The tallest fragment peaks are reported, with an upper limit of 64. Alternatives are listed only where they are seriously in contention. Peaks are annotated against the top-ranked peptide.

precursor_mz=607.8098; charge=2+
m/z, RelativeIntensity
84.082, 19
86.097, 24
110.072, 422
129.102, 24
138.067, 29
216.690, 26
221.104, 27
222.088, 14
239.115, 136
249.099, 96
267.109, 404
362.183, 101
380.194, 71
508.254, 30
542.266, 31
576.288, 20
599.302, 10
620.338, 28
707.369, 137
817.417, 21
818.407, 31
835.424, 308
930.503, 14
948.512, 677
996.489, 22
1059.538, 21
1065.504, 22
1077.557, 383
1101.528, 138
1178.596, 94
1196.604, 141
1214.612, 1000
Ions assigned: 620.338 = y6, 707.369 = y7, 835.424 = y8, 948.512 = y9, 1077.557 = y10, 267.109 = b2, 380.194 = b3, 508.254 = b4, 996.489 = b9, 542.266 = b10^2, 817.417 = y8-H2O, 818.407 = y8-NH3, 930.503 = y9-H2O, 1059.538 = y10-H2O, 249.099 = b2-H2O, 362.183 = b3-H2O, 1065.504 = b10-H2O, 239.115 = a2, 599.302 = parent-NH3^2, 1214.612 = parent, 86.097 = imm L/I, 110.072 = imm H
Ranked matches:
  HEIQSGRTSSI (confidence 0.99)
Modified residues: none
Bonds covered: 7 of 10
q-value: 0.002
Source protein: GTP-binding protein 2 (GTPBP2, Q9BX10)
Species: Homo sapiens
Observed mass: 1213.605 Da

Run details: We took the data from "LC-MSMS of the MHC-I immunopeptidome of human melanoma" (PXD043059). Organism: Homo sapiens. The analysis was done without digesting the sample with a protease. MS used: orbitrap.